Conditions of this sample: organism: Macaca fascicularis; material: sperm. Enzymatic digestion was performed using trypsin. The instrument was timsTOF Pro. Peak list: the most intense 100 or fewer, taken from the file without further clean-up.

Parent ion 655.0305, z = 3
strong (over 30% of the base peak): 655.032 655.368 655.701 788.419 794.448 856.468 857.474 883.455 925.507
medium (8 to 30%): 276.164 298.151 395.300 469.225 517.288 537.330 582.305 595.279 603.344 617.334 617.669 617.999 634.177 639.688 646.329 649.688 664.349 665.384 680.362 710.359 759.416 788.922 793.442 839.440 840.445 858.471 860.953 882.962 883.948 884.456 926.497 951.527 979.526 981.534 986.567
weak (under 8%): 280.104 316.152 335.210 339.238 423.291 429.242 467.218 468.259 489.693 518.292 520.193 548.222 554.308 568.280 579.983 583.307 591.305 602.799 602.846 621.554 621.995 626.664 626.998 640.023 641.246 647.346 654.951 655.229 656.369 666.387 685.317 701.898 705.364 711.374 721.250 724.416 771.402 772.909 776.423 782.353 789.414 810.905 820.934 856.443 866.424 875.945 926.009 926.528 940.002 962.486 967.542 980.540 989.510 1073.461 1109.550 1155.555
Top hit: LIT[Dehydrated]INQQWKPIEELQK, probability 0.85
Modified residues: dehydration on T3 | Calculated monoisotopic mass: 1962.0938 Da | Precursor error: -12.3 ppm | Bonds covered: 11 of 15 | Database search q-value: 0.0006
Identified fragments: 423.291 [b4]; 469.225 [PIEE internal]; 517.288 [y4]; 518.292 [y4 iso1]; 537.330 [b5]; 554.308 [b9++]; 582.305 [PIEEL internal]; 583.307 [PIEEL internal iso1]; 602.846 [b10++]; 603.344 [b10++ iso1]; 617.334 [y15+++]; 646.329 [y5]; 655.032 [parent+++]; 655.368 [parent+++ iso1]; 655.701 [parent+++ iso2]; 665.384 [b6]; 666.387 [b6 iso1]; 705.364 [y11-NH3++]; 710.359 [PIEELQ internal]; 759.416 [y6]; 776.423 [b7-NH3]; 788.419 [b13++]; 788.922 [b13++ iso1]; 793.442 [b7]; 839.440 [y7-NH3]; 840.445 [y7-NH3 iso1]; 856.468 [y7]; 857.474 [y7 iso1]; 858.471 [y7 iso2]; 925.507 [y15++]; 926.009 [y15++ iso1]; 951.527 [a8]; 962.486 [b8-NH3]; 967.542 [y8-NH3]; 979.526 [b8]